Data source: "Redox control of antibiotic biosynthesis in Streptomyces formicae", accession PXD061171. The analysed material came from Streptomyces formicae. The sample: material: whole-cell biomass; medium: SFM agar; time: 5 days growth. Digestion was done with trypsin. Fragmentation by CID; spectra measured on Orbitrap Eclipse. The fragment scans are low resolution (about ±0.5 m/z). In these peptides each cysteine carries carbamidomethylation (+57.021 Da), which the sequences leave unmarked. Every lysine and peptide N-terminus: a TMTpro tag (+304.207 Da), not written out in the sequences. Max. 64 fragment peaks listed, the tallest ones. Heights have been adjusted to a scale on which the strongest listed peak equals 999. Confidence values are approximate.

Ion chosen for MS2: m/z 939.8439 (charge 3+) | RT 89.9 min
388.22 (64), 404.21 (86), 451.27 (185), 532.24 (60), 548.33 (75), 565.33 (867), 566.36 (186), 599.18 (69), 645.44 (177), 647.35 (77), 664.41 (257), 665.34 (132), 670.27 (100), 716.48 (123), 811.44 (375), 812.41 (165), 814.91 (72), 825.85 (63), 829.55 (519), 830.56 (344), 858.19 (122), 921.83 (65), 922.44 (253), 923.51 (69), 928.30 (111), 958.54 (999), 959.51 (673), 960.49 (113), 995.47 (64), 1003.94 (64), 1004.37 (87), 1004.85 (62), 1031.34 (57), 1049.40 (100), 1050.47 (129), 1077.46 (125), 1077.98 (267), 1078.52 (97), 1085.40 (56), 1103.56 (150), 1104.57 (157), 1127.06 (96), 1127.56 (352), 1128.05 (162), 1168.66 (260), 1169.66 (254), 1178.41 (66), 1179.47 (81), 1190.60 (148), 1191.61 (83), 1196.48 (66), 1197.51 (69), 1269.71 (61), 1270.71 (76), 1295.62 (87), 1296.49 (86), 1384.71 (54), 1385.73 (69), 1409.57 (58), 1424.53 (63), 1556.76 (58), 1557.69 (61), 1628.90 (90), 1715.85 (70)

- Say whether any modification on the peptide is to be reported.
  Modifications to report: none.

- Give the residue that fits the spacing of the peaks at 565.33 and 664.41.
  The two peaks differ by 99.08; this matches valine (V), residue mass 99.07.

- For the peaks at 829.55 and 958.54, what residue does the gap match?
  Peak-to-peak difference 128.99; matches glutamate (E), residue mass 129.04.

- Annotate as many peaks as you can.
  y1 +K at 451.27; y2 +N at 565.33; y3 +V at 664.41; y4 +F at 811.44; y6 +YE at 1103.56; y7 +S at 1190.60; y12²⁺ at 825.85; b1 +V at 404.21; b2 +Q at 532.24; b3 +I at 645.44; b4 +A at 716.48; b5 +I at 829.55; b6 +E at 958.54; b8 +PI at 1168.66; b9 +T at 1269.71; b10 +D at 1384.71; b12 +GD at 1556.76; b13²⁺ +A at 814.91; b14²⁺ +S at 858.19; b16²⁺ +YE at 1004.37; b17²⁺ +F at 1077.46; b18²⁺ +V at 1127.56; y2-NH3 at 548.33; y3-NH3 at 647.35; y5-H2O at 922.44; y2 iso1 at 566.36; y3 iso1 at 665.34; y4 iso1 at 812.41; b5 iso1 at 830.56; b6 iso1 at 959.51; y7 iso1 at 1191.61; b12 iso1 at 1557.69

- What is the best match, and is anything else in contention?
  VQIAIEPITDGDASYEFVNK
Reliability: near certain

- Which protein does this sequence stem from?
  Elongation factor G (fusA, A0A291QDD4), residues 523 to 542.

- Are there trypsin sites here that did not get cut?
  Count: 0.

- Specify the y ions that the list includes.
  y1, y2, y3, y4, y6, y7 and y12.